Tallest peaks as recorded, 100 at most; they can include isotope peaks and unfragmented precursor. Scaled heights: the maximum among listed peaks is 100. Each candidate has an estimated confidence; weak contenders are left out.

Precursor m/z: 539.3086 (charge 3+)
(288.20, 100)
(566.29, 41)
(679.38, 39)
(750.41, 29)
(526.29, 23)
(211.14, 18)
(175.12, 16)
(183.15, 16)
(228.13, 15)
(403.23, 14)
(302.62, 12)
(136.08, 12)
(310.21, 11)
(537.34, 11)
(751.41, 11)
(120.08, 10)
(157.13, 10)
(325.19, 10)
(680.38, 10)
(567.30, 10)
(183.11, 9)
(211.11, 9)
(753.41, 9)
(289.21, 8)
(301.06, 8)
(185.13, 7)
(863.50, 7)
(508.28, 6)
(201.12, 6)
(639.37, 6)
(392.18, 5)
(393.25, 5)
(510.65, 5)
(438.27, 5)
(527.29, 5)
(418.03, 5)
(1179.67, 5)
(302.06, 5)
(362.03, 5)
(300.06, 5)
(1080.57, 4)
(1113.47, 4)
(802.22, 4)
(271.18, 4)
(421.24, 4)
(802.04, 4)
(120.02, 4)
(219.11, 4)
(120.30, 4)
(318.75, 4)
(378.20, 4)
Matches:
1. LNPLVTDLALYDIR, confident, 99%
PTMs: none; Molecular formula: C74H122N18O22; Cleavages seen: 11 of 13; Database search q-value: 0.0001; Protein match: Malate dehydrogenase (ASPBRDRAFT_29325, A0A1L9ULA4); Species: Aspergillus brasiliensis; Residues the ladder does not order: L1-N2, T6-D7
Peaks accounted for:
mz,ion
136.08,imm. Y
157.13,internal LA-CO
175.12,y1
183.11,internal VT-H2O
183.15,internal PL-CO
185.13,internal LA
201.12,internal VT
211.11,b2-NH3
211.14,internal PL
228.13,b2
271.18,y2-NH3
288.20,y2
289.21,y2+i
310.21,internal PLV
325.19,b3
392.18,internal LYD
403.23,y3
421.24,b4-NH3
438.27,b4
526.29,internal PLVTD
527.29,internal PLVTD+i
537.34,b5
566.29,y4
567.30,y4+i
639.37,internal PLVTDL
679.38,y5
680.38,y5+i
750.41,y6
751.41,y6+i
753.41,b7
863.50,y7

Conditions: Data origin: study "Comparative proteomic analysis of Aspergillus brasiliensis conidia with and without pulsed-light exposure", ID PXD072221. Species: Aspergillus brasiliensis CBS 101740. Conditions of this sample: strain: CBS 101740; material: conidia; treatment: pulsed light; dose: 1.24 J/cm2. Protein digestion was performed with trypsin. MS instrument: Q Exactive HF.